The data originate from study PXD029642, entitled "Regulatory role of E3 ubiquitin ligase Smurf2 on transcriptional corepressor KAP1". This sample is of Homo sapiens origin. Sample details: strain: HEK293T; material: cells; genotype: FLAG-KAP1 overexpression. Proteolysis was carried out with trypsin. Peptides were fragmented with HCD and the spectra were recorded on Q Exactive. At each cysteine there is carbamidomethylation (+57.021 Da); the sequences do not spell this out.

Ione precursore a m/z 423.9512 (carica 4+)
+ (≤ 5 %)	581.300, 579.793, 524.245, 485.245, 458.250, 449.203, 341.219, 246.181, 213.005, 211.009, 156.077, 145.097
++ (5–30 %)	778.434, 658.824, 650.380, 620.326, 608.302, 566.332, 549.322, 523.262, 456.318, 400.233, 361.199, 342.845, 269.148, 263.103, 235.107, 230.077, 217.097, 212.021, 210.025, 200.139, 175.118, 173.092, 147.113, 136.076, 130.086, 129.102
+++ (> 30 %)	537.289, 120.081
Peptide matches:
  FDNTGDQHQIPQRH (99%)
Elemental formula: C71H105N25O24
Theoretical neutral mass: 1691.7764 Da
Precursor mass error: -0.4 ppm
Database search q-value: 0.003
Protein's organism: Homo sapiens
Observed mass: 1691.776 Da
Peak identities:
  120.081 immonium F
  537.289 y4
  608.302 y10++
  235.107 a2
  658.824 y11++
  269.148 y4++
  263.103 b2
  230.077 DN internal
  650.380 y5
  778.434 y6
  156.077 y1
  579.793 y9++
  458.250 y7++